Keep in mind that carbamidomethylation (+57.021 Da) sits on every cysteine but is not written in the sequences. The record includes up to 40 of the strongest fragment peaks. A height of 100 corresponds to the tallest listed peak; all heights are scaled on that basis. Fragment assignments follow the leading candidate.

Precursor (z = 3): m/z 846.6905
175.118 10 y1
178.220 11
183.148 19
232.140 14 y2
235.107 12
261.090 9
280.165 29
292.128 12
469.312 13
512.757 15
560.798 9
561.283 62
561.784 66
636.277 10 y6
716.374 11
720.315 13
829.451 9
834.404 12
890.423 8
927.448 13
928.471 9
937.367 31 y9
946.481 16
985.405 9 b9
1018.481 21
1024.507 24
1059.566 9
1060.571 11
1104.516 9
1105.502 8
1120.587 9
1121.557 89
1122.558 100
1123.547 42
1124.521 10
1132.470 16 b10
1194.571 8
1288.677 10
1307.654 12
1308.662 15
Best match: SYQAEHGPDFPWSVGEDMSADGR [0.90]
Theoretical neutral mass: 2537.0554 Da
Precursor error: -2.2 ppm
Bond coverage: 6 of 22
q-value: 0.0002
Protein: Phosphatidylserine lipase ABHD16A (ABHD16A, O95870)
Protein's organism: Homo sapiens
Precursor neutral mass: 2537.050 Da
Order not shown by the fragments: S1-D9, P11-V14, G15-D17, M18-D21

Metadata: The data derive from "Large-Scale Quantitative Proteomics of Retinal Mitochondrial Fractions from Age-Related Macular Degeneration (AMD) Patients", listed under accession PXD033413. This one is from Homo sapiens. The sample: material: retinal pigment epithelium, organelle-enriched fraction; clinical group: early AMD (Minnesota Grading System stage 2). enzyme=trypsin. For these measurements the instrument was Orbitrap Fusion Lumos.